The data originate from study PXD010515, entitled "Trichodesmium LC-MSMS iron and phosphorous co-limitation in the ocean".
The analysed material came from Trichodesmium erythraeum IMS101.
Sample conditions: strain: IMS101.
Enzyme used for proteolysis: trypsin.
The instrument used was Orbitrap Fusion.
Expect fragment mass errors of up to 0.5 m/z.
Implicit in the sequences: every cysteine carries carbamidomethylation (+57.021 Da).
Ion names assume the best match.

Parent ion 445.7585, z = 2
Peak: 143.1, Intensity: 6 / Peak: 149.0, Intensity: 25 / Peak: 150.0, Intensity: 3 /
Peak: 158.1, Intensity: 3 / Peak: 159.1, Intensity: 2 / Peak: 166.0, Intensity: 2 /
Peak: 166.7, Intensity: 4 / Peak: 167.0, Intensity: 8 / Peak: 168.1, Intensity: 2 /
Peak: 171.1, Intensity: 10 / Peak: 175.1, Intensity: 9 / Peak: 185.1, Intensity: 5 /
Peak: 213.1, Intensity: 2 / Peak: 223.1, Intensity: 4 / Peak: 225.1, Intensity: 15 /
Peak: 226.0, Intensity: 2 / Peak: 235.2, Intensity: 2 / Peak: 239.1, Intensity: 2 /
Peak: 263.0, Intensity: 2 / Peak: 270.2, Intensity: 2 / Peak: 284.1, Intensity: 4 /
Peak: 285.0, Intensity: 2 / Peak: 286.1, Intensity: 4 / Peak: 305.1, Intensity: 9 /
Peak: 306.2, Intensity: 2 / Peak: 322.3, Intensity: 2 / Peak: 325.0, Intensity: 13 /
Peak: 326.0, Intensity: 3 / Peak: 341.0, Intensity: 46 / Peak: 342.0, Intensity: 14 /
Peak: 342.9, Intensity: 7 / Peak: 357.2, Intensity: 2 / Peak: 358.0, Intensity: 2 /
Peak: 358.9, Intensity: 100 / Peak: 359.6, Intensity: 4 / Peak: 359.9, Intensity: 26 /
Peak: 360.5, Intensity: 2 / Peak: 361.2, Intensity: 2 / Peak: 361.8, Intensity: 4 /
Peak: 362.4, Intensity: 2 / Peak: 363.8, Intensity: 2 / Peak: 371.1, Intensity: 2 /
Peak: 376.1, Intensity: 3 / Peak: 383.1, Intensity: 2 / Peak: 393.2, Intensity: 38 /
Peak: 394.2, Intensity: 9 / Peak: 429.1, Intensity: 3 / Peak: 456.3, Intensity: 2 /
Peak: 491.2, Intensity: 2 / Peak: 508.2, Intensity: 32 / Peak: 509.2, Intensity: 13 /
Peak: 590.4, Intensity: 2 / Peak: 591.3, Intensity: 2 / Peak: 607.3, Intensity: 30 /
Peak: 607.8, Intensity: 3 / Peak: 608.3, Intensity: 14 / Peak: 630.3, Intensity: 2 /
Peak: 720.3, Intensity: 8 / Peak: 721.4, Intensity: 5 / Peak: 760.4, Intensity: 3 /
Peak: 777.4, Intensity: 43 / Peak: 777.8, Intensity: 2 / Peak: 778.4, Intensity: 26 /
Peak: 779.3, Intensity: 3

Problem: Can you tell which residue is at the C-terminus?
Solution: Arginine, written R.

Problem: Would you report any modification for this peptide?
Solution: None.

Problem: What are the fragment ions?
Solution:
175.1 y1
322.3 y2
393.2 y3
508.2 y4
607.3 y5
720.3 y6
777.4 y7
171.1 b2
284.1 b3
158.1 y1-NH3
305.1 y2-NH3
376.1 y3-NH3
491.2 y4-NH3
760.4 y7-NH3
143.1 a2
394.2 y3 isotope
509.2 y4 isotope
721.4 y6 isotope

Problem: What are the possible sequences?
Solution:
1. LGLVDAFR	99%

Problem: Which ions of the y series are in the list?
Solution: y1, y2, y3, y4, y5, y6 and y7.

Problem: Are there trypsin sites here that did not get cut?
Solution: Missed sites: 0.